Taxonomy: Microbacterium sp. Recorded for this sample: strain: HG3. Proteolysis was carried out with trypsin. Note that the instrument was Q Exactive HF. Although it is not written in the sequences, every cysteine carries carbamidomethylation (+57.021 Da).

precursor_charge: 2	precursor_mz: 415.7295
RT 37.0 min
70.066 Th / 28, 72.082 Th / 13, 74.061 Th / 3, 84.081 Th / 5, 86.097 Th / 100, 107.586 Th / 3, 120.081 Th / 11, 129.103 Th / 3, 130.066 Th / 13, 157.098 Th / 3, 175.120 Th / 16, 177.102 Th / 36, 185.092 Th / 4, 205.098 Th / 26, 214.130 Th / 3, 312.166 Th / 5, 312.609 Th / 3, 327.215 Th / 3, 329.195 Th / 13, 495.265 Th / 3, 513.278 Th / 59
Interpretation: GFLPSPGR, probability 0.95
Elemental formula: C38H59N11O10
Matched intensity: 87%
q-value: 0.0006
Neutral mass: 829.444 Da
Ion assignments:
70.066 Th / 28 <immonium P>, 72.082 Th / 13 <unassigned>, 74.061 Th / 3 <unassigned>, 84.081 Th / 5 <unassigned>, 86.097 Th / 100 <immonium L/I>, 107.586 Th / 3 <unassigned>, 120.081 Th / 11 <immonium F>, 129.103 Th / 3 <unassigned>, 130.066 Th / 13 <unassigned>, 157.098 Th / 3 <int PS-28>, 175.120 Th / 16 <y1>, 177.102 Th / 36 <a2>, 185.092 Th / 4 <int PS>, 205.098 Th / 26 <b2>, 214.130 Th / 3 <y2-18>, 312.166 Th / 5 <y3-17>, 312.609 Th / 3 <unassigned>, 327.215 Th / 3 <unassigned>, 329.195 Th / 13 <y3>, 495.265 Th / 3 <y5-18>, 513.278 Th / 59 <y5>